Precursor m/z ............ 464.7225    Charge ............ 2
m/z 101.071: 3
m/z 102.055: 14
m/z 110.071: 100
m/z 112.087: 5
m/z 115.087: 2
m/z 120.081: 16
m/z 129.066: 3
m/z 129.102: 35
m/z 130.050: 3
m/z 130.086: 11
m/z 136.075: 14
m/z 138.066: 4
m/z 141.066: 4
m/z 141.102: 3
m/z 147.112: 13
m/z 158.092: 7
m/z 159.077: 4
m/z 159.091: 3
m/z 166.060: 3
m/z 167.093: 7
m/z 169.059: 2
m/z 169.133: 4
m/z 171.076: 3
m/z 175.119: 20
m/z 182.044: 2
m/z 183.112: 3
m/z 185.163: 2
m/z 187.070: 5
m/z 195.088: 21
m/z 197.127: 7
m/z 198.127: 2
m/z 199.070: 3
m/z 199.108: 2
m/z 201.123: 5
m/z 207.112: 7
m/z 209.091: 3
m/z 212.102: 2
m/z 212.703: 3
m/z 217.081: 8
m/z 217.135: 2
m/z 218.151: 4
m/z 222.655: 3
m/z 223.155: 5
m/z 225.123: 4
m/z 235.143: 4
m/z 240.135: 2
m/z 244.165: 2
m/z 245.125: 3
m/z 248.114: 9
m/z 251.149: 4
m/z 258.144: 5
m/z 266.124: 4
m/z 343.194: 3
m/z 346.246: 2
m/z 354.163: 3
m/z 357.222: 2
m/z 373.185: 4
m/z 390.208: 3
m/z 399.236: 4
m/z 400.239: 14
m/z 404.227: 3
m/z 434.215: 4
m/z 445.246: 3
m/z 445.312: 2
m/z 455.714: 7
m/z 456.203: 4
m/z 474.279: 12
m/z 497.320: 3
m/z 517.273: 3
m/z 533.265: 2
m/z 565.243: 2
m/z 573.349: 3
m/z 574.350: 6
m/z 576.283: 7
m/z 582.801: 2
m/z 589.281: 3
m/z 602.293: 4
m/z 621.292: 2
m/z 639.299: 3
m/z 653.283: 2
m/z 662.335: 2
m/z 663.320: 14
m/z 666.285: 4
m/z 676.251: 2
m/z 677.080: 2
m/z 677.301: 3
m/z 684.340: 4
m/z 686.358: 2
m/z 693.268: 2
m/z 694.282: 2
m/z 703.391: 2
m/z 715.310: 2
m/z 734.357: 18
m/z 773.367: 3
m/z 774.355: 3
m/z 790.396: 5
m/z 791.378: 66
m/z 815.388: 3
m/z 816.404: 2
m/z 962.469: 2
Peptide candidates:
#1 HGASWGASR (confidence 99%)
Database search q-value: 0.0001
Protein match: Cdc42 effector protein 1 (Cdc42ep1, Q91W92)
Protein positions: 329-337
Protein's organism: Mus musculus
Precursor neutral mass: 927.430 Da
Residues whose order the peaks leave open: G6-S8
Ion assignments:
| m/z | ion |
|---|---|
| 101.071 | GA-CO internal |
| 110.071 | imm. H |
| 112.087 | imm. R-NH3 |
| 129.066 | GA internal |
| 141.066 | AS-H2O internal |
| 158.092 | y1-NH3 |
| 159.077 | AS internal |
| 159.091 | imm. W |
| 167.093 | a2 |
| 175.119 | y1 |
| 195.088 | b2 |
| 245.125 | y2-NH3 |
| 248.114 | b3-H2O |
| 266.124 | b3 |
| 373.185 | y4-NH3 |
| 390.208 | y4 |
| 455.714 | parent-H2O^2 |
| 576.283 | y5 |
| 663.320 | y6 |
| 734.357 | y7 |
| 773.367 | y8-H2O |
| 774.355 | y8-NH3 |
| 791.378 | y8 |

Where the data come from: The sample comes from Mus musculus. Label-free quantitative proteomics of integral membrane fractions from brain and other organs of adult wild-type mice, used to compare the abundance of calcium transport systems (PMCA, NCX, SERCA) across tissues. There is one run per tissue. Conditions of this sample: genotype: wild type; material: spleen; extract: integral membrane fraction (carbonate-extracted); time: adult. The peptides come from proteins digested with trypsin.